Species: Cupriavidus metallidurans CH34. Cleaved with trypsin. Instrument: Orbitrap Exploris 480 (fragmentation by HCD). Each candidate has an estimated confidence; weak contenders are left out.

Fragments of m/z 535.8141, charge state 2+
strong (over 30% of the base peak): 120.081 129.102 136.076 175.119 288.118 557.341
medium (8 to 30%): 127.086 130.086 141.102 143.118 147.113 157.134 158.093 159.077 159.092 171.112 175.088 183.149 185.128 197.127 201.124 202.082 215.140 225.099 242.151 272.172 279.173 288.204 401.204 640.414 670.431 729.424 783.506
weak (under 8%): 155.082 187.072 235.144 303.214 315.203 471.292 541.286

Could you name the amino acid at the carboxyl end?
Residue: arginine (R).

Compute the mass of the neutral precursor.
First m/z − 1.00728, then × 2: 1069.614 Da.

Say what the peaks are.
175.119 [y1 +R]; 557.341 [y5]; 279.173 [y5++]; 670.431 [y6 +I]; 783.506 [y7 +I]; 159.077 [b2 +TG]; 288.118 [b3 +E]; 401.204 [b4 +I]; 158.093 [y1-NH3]

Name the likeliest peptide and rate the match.
TGEIIPITAR - 99%

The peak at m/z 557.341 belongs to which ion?
The peak at m/z 557.341 belongs to y5, i.e. the last 5 residues (PITAR), charge 1+.